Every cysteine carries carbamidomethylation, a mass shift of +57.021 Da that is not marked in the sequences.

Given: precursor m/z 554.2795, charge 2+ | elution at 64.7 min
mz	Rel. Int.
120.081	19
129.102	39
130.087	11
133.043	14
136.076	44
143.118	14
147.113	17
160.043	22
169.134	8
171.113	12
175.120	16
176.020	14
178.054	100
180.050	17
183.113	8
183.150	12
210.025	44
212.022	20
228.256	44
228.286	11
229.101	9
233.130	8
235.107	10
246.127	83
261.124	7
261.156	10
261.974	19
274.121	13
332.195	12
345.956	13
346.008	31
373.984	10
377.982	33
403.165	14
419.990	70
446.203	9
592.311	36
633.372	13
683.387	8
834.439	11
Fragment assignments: 129.10 is y1-18; 130.09 is y1-17; 133.04 is a1; 136.08 is imm Y; 147.11 is y1; 246.13 is a2; 261.16 is y2; 274.12 is b2; 332.20 is y3; 403.17 is b3; 446.20 is internal PYAN; 592.31 is y5; 834.44 is y7
Ranked matches:
* CIELPYANK, probability 99%
Molecular formula: C49H78N12O15S; Calculated mass: 1106.5430 Da; Explained intensity: 34%; Bonds covered: 6 of 8; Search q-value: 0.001; Measured neutral mass: 1106.544 Da; Stretches of unproven order: C1-I2, P5-Y6

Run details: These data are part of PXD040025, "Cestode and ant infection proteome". Organism(s): Temnothorax nylanderi. Digestion enzyme: trypsin. Instrument: Q Exactive HF; fragmentation: HCD.